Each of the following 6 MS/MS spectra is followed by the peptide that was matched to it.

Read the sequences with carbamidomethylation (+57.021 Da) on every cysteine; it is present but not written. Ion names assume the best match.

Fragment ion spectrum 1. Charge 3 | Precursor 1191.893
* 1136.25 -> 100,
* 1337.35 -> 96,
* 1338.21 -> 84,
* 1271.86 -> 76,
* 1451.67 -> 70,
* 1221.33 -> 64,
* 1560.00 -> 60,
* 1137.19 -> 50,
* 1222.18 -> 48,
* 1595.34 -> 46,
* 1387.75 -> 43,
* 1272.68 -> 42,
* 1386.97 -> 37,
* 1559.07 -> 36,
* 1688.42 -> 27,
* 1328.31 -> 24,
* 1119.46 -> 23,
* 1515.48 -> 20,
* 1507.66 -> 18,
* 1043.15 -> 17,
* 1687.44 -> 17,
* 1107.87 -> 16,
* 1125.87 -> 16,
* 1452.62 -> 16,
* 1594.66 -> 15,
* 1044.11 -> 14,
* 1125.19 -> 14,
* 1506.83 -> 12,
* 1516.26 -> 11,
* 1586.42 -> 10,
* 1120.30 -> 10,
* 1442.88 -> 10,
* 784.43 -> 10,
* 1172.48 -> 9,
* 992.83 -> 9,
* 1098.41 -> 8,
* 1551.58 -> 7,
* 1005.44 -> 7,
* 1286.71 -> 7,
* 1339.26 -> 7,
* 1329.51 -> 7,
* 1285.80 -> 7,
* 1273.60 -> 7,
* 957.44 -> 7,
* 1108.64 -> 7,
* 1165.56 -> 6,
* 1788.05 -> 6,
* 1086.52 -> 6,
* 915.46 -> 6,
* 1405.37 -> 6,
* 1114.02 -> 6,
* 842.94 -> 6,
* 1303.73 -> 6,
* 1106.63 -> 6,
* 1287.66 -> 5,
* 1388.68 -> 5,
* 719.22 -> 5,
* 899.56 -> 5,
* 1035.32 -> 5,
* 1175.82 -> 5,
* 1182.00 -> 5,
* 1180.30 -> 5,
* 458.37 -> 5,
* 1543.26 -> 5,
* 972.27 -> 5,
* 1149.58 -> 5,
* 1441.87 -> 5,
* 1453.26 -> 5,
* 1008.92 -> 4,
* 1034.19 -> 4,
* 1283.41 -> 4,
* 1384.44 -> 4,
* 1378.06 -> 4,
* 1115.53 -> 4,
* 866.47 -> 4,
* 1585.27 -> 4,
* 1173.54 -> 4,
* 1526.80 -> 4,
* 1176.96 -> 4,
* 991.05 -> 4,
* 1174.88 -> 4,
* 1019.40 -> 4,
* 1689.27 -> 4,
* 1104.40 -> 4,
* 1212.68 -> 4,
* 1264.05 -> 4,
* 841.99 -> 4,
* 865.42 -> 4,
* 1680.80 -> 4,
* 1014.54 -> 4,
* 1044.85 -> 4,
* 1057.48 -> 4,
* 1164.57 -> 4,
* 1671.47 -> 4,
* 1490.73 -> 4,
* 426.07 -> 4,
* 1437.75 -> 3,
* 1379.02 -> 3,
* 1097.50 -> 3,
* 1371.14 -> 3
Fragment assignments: 1149.58 (y10), 992.83 (y17 2+), 1043.15 (y18 2+ +T), 1107.87 (y19 2+ +E), 1136.25 (y20 2+ +G), 1221.33 (y22 2+ +GI), 1271.86 (y23 2+ +T), 1337.35 (y24 2+ +M), 1386.97 (y25 2+ +V), 1451.67 (y26 2+ +E), 1515.48 (y27 2+ +Q), 1559.07 (y28 2+ +S), 1594.66 (y29 2+ +A), 1687.44 (y31 2+ +GE), 1125.19 (y31 3+), 458.37 (b5), 1303.73 (b13), 1328.31 (y24-H2O 2+), 784.43 (b8-H2O), 1014.54 (b10-H2O), 1115.53 (b11-H2O), 1172.48 (b12-H2O)
Candidates: {"TVGEASQEVMTGIGETADDMDRMYQETLLALAK": 0.99}

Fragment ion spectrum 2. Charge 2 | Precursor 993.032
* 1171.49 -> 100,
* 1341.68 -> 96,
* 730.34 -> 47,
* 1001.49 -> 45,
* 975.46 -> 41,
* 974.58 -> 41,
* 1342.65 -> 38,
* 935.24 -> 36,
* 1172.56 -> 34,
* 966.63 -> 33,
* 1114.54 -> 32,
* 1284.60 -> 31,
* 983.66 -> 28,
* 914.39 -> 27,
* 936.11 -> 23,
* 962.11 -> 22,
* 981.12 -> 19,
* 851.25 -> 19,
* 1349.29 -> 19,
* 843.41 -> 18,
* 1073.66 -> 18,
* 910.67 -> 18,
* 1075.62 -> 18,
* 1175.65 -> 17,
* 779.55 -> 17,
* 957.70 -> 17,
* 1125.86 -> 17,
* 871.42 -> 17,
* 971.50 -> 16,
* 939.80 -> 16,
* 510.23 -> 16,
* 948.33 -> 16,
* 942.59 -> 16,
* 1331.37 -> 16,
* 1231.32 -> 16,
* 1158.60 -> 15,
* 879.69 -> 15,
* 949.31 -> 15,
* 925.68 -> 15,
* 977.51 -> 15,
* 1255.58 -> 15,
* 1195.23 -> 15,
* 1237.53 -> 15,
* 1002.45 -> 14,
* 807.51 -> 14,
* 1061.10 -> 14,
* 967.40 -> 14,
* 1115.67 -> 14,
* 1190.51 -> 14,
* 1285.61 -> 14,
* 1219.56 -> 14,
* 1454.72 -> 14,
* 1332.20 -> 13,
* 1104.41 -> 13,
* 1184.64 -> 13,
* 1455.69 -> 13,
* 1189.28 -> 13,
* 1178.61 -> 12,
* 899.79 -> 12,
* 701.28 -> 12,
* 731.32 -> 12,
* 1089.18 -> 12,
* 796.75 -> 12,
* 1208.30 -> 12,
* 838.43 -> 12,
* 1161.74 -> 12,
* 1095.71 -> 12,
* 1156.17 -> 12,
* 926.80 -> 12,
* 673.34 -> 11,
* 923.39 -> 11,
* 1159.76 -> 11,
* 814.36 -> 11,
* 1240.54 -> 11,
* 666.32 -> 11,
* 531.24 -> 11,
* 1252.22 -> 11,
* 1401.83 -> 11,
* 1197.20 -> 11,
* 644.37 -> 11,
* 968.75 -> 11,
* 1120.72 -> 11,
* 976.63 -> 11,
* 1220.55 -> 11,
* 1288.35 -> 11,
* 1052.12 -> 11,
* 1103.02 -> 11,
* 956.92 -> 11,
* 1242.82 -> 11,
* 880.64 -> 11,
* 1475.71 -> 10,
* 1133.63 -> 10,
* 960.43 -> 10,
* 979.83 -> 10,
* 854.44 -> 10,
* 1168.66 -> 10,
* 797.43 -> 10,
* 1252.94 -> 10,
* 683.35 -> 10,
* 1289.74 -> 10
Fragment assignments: 510.23 (y4), 673.34 (y5 +Y), 730.34 (y6 +G), 843.41 (y7 +L), 914.39 (y8 +A), 1001.49 (y9 +S), 1114.54 (y10 +I), 1171.49 (y11 +G), 1284.60 (y12 +L), 1341.68 (y13 +G), 1454.72 (y14 +I), 531.24 (b5), 644.37 (b6 +I), 701.28 (b7 +G), 814.36 (b8 +L), 871.42 (b9 +G), 1255.58 (b13), 1475.71 (b15 +GY), 683.35 (b7-H2O), 797.43 (b8-NH3), 731.32 (y6 13C), 1002.45 (y9 13C), 1115.67 (y10 13C), 1172.56 (y11 13C), 1285.61 (y12 13C), 1342.65 (y13 13C), 1455.69 (y14 13C)
Candidates: {"ITSNDIGLGISALGYYLSK": 0.99}

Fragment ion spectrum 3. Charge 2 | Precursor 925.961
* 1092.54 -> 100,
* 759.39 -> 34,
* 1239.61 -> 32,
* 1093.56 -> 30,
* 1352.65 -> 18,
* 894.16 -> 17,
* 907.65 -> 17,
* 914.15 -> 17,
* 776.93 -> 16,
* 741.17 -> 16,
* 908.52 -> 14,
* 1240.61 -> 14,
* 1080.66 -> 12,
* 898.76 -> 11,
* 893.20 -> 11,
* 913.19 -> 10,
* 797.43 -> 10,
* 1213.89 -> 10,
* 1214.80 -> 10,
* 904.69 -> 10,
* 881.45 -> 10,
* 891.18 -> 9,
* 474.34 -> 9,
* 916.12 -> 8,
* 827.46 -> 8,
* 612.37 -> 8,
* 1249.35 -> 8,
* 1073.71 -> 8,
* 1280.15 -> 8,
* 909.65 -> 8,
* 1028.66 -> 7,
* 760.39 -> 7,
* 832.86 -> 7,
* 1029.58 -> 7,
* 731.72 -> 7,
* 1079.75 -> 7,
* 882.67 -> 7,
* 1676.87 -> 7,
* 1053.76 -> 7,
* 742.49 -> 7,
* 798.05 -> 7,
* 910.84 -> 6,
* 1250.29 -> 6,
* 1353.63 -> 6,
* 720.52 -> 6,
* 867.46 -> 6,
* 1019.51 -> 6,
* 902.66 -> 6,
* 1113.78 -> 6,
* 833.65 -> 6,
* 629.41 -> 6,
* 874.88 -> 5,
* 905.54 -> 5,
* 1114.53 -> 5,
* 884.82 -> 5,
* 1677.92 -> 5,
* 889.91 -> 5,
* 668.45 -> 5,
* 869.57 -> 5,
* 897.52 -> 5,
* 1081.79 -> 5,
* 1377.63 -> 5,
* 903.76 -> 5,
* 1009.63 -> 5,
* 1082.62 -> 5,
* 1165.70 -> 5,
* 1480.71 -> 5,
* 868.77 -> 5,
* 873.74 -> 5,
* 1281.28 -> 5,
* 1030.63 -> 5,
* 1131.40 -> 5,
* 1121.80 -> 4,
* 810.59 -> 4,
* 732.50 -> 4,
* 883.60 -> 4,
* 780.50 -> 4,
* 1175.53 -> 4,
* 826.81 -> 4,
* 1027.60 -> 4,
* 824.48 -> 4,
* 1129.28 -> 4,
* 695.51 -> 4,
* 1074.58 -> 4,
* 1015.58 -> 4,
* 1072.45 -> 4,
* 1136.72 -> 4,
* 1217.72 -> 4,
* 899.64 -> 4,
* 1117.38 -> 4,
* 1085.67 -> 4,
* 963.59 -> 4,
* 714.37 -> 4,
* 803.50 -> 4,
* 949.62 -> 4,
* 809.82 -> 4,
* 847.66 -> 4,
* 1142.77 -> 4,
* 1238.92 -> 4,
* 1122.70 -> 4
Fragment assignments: 474.34 (y4), 720.52 (y6 +FV), 867.46 (y7 +M(+15.99)), 1092.54 (y9 +PQ), 1239.61 (y10 +M(+15.99)), 1352.65 (y11 +L), 1480.71 (y12 +Q), 741.17 (y12 2+), 797.43 (y13 2+ +L), 612.37 (b6), 759.39 (b7 +M(+15.99)), 1377.63 (b12), 1676.87 (b15 +DAL), 742.49 (b7-NH3), 1114.53 (b10-NH3), 760.39 (b7 13C), 1093.56 (y9 13C), 1240.61 (y10 13C), 1353.63 (y11 13C), 1677.92 (b15 13C)
Candidates: {"DAALQLM(+15.99)PQM(+15.99)FVDALR": 0.99}

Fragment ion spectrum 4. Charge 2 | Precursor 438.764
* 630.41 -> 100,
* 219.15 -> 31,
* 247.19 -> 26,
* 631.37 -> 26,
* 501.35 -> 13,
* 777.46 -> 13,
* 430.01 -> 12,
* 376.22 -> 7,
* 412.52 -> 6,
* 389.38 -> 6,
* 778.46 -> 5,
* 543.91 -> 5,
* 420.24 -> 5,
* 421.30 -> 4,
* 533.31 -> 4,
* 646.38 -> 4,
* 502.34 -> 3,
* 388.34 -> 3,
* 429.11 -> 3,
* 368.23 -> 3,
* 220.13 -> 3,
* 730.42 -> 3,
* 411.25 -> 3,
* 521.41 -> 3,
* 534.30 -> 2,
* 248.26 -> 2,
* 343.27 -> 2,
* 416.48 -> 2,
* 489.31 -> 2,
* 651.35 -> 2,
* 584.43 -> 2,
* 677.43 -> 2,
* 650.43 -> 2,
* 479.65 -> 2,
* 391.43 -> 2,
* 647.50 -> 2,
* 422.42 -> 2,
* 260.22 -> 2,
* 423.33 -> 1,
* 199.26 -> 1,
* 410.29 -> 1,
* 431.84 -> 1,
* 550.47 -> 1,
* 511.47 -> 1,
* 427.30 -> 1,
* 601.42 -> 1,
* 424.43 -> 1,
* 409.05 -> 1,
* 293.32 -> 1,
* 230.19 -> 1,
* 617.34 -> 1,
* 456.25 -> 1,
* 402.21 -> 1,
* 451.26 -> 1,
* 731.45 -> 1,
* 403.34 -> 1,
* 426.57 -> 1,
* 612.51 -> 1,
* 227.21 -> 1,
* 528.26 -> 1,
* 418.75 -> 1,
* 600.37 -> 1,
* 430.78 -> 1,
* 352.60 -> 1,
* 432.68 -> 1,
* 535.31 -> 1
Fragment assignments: 388.34 (y3 +QLK), 501.35 (y4 +L), 630.41 (y5 +E), 777.46 (y6 +F), 389.38 (y6 2+), 247.19 (b2 +VF), 376.22 (b3 +E), 489.31 (b4 +L), 730.42 (b6 +QL), 219.15 (a2), 430.01 (precursor-H2O 2+), 502.34 (y4 13C), 631.37 (y5 13C), 731.45 (b6 13C), 778.46 (y6 13C)
Candidates: {"VFELQLK": 0.99}

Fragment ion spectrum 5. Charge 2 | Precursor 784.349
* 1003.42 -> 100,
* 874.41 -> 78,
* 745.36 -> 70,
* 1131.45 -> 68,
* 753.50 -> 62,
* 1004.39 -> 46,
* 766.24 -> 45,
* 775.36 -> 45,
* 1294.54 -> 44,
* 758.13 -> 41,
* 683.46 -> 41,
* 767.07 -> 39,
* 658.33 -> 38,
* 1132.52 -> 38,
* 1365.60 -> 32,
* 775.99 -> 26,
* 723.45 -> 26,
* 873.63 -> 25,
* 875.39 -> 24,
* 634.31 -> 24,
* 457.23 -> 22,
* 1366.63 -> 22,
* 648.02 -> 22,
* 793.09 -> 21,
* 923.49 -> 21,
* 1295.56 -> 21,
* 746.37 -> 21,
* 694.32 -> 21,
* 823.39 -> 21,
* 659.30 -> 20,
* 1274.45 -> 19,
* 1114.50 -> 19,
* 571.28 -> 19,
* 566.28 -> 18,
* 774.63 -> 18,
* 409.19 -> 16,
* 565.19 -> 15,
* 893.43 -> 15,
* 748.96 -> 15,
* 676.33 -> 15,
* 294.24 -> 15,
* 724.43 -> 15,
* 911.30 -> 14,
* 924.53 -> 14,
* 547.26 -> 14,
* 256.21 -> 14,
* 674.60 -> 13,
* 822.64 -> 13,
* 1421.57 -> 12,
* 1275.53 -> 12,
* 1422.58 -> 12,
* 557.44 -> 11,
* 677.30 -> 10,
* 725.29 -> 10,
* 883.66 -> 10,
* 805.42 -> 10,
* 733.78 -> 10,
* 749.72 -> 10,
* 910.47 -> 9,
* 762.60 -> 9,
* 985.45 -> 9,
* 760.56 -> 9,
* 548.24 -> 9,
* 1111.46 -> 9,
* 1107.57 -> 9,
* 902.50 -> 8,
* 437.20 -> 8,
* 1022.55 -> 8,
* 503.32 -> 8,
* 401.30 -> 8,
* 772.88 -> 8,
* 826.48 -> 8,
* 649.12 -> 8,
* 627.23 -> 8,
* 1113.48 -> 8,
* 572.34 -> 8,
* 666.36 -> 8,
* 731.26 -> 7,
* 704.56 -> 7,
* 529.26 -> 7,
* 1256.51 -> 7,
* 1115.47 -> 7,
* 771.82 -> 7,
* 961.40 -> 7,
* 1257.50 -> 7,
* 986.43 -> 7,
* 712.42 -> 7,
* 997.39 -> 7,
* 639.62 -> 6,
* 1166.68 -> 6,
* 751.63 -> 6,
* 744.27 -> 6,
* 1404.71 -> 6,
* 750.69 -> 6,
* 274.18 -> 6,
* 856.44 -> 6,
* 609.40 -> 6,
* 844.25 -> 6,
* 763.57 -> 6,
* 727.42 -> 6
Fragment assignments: 294.24 (y2 +FK), 457.23 (y3 +Y), 571.28 (y4 +N), 658.33 (y5 +S), 745.36 (y6 +S), 874.41 (y7 +E), 1003.42 (y8 +E), 1131.45 (y9 +Q), 566.28 (y9 2+), 1294.54 (y10 +Y), 648.02 (y10 2+), 1365.60 (y11 +A), 683.46 (y11 2+), 733.78 (y12 2+ +T), 274.18 (b3 +TTA), 437.20 (b4 +Y), 565.19 (b5 +Q), 694.32 (b6 +E), 823.39 (b7 +E), 910.47 (b8 +S), 997.39 (b9 +S), 1111.46 (b10 +N), 1274.45 (b11 +Y), 1421.57 (b12 +F), 727.42 (y6-H2O), 856.44 (y7-H2O), 985.45 (y8-H2O), 1113.48 (y9-H2O), 1114.50 (y9-NH3), 256.21 (b3-H2O), 547.26 (b5-H2O), 676.33 (b6-H2O), 805.42 (b7-H2O), 893.43 (b8-NH3), 1256.51 (b11-H2O), 409.19 (a4), 666.36 (a6), 775.36 (precursor-H2O 2+), 572.34 (y4 13C), 659.30 (y5 13C), 746.37 (y6 13C), 875.39 (y7 13C), 1004.39 (y8 13C), 1115.47 (y9-NH3 13C), 1132.52 (y9 13C), 1275.53 (b11 13C), 1295.56 (y10 13C), 1366.63 (y11 13C), 1422.58 (b12 13C)
Candidates: {"TTAYQEESSNYFK": 0.99}

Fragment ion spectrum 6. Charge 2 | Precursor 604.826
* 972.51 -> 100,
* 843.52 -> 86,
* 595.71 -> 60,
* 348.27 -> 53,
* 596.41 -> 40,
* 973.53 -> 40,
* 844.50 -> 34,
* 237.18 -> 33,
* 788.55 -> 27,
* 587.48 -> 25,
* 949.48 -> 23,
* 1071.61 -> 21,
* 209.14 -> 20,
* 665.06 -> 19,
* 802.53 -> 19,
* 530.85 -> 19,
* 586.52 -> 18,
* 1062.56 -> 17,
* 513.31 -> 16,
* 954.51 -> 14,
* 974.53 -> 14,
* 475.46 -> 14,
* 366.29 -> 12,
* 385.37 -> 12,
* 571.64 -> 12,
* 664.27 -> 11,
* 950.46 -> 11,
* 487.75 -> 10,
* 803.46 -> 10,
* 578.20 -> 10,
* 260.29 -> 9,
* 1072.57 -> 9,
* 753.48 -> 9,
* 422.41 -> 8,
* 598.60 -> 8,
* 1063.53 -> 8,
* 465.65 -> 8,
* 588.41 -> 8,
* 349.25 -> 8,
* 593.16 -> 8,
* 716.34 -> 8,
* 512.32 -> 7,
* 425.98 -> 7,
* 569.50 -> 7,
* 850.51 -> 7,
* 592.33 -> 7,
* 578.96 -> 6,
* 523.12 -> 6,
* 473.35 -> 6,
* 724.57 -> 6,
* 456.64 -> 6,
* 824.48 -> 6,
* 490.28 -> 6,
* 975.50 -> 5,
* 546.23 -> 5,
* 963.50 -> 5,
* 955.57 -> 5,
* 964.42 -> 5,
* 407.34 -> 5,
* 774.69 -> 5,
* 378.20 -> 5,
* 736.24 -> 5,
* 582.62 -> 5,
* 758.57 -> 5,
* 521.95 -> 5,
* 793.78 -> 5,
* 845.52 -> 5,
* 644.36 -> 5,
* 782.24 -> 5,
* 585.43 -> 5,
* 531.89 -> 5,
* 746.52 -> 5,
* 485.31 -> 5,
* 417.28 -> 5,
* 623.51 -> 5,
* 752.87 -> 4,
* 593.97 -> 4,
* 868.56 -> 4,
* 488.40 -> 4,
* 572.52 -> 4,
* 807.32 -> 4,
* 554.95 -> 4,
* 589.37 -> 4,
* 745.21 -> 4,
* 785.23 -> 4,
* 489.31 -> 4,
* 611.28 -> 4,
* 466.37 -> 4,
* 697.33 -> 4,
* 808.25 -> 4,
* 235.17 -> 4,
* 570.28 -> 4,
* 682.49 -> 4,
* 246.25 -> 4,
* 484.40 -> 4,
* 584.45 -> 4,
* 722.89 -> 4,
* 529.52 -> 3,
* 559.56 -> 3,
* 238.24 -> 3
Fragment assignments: 260.29 (y2 +IK), 473.35 (y4 +NV), 586.52 (y5 +L), 746.52 (y6 +C), 843.52 (y7 +P), 422.41 (y7 2+), 972.51 (y8 +E), 1071.61 (y9 +V), 237.18 (b2 +HV), 366.29 (b3 +E), 850.51 (b7), 949.48 (b8 +V), 475.46 (b8 2+), 1062.56 (b9 +I), 954.51 (y8-H2O), 348.27 (b3-H2O), 209.14 (a2), 595.71 (precursor-H2O 2+), 844.50 (y7 13C), 950.46 (b8 13C), 973.53 (y8 13C), 1063.53 (b9 13C), 1072.57 (y9 13C)
Candidates: {"HVEPCLNVIK": 0.99}

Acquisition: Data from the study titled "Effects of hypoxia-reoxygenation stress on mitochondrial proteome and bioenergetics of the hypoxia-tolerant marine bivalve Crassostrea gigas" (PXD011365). In terms of species, the sample is from Magallana gigas. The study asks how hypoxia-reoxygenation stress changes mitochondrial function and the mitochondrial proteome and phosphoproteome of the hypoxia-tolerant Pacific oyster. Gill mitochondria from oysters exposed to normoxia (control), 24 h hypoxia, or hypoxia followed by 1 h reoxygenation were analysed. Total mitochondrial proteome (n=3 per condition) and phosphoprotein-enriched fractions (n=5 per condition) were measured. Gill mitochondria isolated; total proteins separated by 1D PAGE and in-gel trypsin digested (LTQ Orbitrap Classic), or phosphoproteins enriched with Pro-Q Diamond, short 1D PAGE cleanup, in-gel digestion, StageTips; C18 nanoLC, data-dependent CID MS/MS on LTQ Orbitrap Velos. Protein cleavage by trypsin. Fragment tolerance: 0.5 m/z.